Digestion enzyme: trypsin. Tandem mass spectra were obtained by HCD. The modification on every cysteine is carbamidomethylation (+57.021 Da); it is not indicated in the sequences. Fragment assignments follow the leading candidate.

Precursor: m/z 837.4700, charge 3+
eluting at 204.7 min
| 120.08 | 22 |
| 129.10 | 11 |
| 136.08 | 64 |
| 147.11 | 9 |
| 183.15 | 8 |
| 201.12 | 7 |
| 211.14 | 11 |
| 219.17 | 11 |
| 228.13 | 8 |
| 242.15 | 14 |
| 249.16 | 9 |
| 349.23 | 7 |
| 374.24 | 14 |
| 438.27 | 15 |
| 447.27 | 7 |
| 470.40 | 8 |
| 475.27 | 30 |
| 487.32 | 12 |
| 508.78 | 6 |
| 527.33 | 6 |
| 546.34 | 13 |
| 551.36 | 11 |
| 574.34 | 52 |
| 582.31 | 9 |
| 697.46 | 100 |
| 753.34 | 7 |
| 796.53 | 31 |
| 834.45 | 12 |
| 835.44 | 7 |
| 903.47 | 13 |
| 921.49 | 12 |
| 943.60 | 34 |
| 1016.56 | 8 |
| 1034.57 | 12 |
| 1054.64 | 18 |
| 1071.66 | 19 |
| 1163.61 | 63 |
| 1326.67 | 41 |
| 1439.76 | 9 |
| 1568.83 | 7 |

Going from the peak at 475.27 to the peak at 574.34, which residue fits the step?
The distance between the peaks is 99.07, which fits the residue mass of valine (V), 99.07.

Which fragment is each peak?
y1 = 147.11 | y3 = 374.24 | y4 = 487.32 | y6 = 697.46 | y6 2+ = 349.23 | y7 = 796.53 | y8 = 943.60 | y9 = 1071.66 | b4 = 475.27 | b5 = 574.34 | b7 = 834.45 | b9 = 1034.57 | b10 = 1163.61 | b10 2+ = 582.31 | b11 = 1326.67 | b12 = 1439.76 | y1-H2O = 129.10 | y9-NH3 = 1054.64 | b8-H2O = 903.47 | b9-H2O = 1016.56 | b9-H2O 2+ = 508.78 | a4 = 447.27 | a5 = 546.34 | internal PL-CO = 183.15 | internal SL = 201.12 | internal PL = 211.14 | internal LN = 228.13 | internal IQ = 242.15 | internal PLLN = 438.27 | internal PLLNL = 551.36 | imm F = 120.08 | imm Y = 136.08

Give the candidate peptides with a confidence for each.
[-17.0265]-QLLHVPYSLEYIQFVPLLNLK, very high, 99%